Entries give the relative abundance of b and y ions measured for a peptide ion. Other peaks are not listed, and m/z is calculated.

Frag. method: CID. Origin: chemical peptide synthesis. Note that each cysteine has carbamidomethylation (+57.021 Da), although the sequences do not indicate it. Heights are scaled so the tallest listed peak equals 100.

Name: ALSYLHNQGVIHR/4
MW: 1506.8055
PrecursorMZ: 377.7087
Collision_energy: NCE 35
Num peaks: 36
142.425 1 y3^3
156.593 2 y2^2
175.119 4 y1
175.448 4 y4^3
185.128 98 b2
213.135 10 y3^2
237.142 1 y6^3
262.669 2 y4^2
272.160 4 b3
275.156 1 y7^3
291.180 3 y5^2
312.178 14 y2
320.842 3 y8^3
343.187 1 b6^2
358.537 26 y9^3
412.891 49 y10^3
425.262 37 y3
445.239 16 b12^3
464.238 2 b8^2
479.597 100 y12^3
480.760 23 y8^2
492.749 5 b9^2
524.330 4 y4
537.302 39 y9^2
542.283 4 b10^2
548.308 1 b5
581.352 6 y5
598.825 1 b11^2
618.833 7 y10^2
662.349 2 y11^2
667.354 34 b12^2
685.367 1 b6
709.410 1 y6
799.410 1 b7
823.453 1 y7
984.490 1 b9

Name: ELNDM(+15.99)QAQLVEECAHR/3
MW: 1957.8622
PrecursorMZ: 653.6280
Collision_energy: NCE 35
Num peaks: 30
192.111 1 y3^2
243.134 4 b2
272.126 3 y4^2
312.178 11 y2
336.648 11 y5^2
357.177 8 b3
383.215 4 y3
401.169 15 y6^2
450.703 15 y7^2
472.204 5 b4
507.245 22 y8^2
543.246 4 y4
571.275 39 y9^2
606.793 82 y10^2
619.239 5 b5
670.822 85 y11^2
672.288 10 y5
744.340 84 y12^2
747.298 2 b6
801.854 100 y13^2
818.335 6 b7
858.875 96 y14^2
892.883 3 b15^2
900.399 3 y7
915.417 1 y15^2
946.393 1 b8
1013.483 2 y8
1141.542 1 y9
1158.546 2 b10
1487.673 1 y12

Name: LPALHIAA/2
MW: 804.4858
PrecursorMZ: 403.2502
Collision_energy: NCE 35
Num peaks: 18
161.092 7 y2
206.121 1 y4^2
211.144 7 b2
262.663 1 y5^2
266.666 3 b5^2
274.176 3 y3
282.181 2 b3
298.182 2 y6^2
323.208 14 b6^2
346.708 100 y7^2
358.726 58 b7^2
411.235 1 y4
524.319 3 y5
532.324 14 b5
595.356 23 y6
645.408 13 b6
692.409 20 y7
716.445 3 b7

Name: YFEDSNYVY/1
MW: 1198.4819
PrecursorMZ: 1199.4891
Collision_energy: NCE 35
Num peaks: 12
440.182 2 b3
444.213 1 y3
555.209 15 b4
558.256 4 y4
642.241 6 b5
645.288 4 y5
756.284 14 b6
760.315 2 y6
889.357 6 y7
919.347 73 b7
1018.415 100 b8
1036.426 1 y8

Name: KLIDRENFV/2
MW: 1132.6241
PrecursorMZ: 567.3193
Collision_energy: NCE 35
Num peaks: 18
242.186 2 b2
265.155 5 y2
355.270 2 b3
378.224 1 b6^2
379.198 100 y3
390.188 1 y6^2
435.246 3 b7^2
470.297 36 b4
503.272 1 y8^2
508.780 21 b8^2
626.398 1 b5
664.341 10 y5
755.441 4 b6
779.368 11 y6
869.484 4 b7
892.452 23 y7
1005.536 18 y8
1016.552 1 b8

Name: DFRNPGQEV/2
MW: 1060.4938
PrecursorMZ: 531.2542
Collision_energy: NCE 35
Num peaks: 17
247.129 5 y2
263.103 3 b2
267.127 1 b4^2
344.164 1 b6^2
375.187 4 y3
400.206 3 y7^2
408.193 7 b7^2
419.204 12 b3
432.209 2 y4
472.715 100 b8^2
630.299 1 b5
643.305 5 y6
687.321 7 b6
799.406 10 y7
815.379 36 b7
944.422 4 b8
946.474 1 y8

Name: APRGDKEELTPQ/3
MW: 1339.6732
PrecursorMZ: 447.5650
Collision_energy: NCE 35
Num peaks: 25
147.076 5 y1
169.097 1 b2
244.129 36 y2
313.174 1 b6^2
325.198 1 b3
345.177 8 y3
377.696 1 b7^2
382.220 1 b4
422.724 1 y7^2
458.261 1 y4
480.238 1 y8^2
497.247 1 b5
498.759 25 b9^2
508.748 1 y9^2
549.283 100 b10^2
586.799 1 y10^2
597.809 12 b11^2
625.342 1 b6
635.325 1 y11^2
716.346 1 y6
754.384 1 b7
844.441 1 y7
883.427 1 b8
996.511 1 b9
1097.559 1 b10

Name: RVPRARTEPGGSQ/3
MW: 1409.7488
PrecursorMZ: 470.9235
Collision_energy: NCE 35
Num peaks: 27
147.076 13 y1
234.108 11 y2
255.169 9 b4^2
256.177 5 b2
290.688 1 b5^2
291.130 4 y3
348.151 6 y4
368.738 18 b6^2
416.201 30 y8^2
419.262 6 b7^2
445.204 100 y5
483.783 21 b8^2
529.771 1 y10^2
532.310 2 b9^2
560.820 12 b10^2
574.247 2 y6
578.297 6 y11^2
589.331 26 b11^2
627.831 10 y12^2
632.847 26 b12^2
675.294 1 y7
736.469 1 b6
831.396 1 y8
902.433 5 y9
966.559 1 b8
1058.534 1 y10
1063.612 1 b9

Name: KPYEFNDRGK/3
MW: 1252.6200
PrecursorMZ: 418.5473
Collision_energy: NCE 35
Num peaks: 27
147.113 1 y1
180.621 6 y3^2
195.113 1 b3^2
204.134 1 y2
226.155 1 b2
238.135 1 y4^2
295.156 1 y5^2
333.168 1 b5^2
360.235 4 y3
368.690 15 y6^2
389.218 1 b3
390.190 2 b6^2
433.212 1 y7^2
447.703 1 b7^2
475.262 3 y4
514.743 13 y8^2
518.261 5 b4
525.754 1 b8^2
554.265 13 b9^2
563.270 100 y9^2
589.305 3 y5
665.329 1 b5
736.374 2 y6
779.372 1 b6
865.416 2 y7
894.399 1 b7
1028.480 1 y8